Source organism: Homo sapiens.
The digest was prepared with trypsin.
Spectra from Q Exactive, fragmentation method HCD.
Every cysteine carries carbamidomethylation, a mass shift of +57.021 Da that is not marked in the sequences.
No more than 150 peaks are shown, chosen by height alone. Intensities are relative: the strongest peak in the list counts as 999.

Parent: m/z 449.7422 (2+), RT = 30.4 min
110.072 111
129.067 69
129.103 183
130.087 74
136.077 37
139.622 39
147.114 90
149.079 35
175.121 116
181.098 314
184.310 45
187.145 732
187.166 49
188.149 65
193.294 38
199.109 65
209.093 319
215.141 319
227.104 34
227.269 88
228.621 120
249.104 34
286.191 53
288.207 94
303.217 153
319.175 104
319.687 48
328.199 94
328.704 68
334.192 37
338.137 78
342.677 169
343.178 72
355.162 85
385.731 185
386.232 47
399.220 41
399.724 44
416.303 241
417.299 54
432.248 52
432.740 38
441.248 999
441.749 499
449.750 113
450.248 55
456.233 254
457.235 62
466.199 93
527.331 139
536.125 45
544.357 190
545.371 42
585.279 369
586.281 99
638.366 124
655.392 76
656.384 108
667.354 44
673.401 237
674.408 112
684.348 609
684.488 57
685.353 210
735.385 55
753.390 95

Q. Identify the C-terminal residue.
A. R = arginine.

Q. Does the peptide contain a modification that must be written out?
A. Negative.

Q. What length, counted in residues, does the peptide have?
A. It has 8 residues.

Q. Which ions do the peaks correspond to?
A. 175.121 = y1; 319.175 = y3; 456.233 = y4; 228.621 = y4^2; 585.279 = y5; 684.348 = y6; 342.677 = y6^2; 399.220 = y7^2; 215.141 = b2; 187.145 = a2; 110.072 = imm(H); 188.149 = a2 iso1; 343.178 = y6^2 iso1; 457.235 = y4 iso1; 586.281 = y5 iso1; 685.353 = y6 iso1

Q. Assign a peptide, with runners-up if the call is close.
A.
1. TLVEHSGR (confidence 99%)

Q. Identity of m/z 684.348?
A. The peak at m/z 684.348 is assigned to y6, which represents the last 6 residues (VEHSGR), charge 1+.

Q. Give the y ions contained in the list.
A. y1, y3, y4, y5, y6 and y7.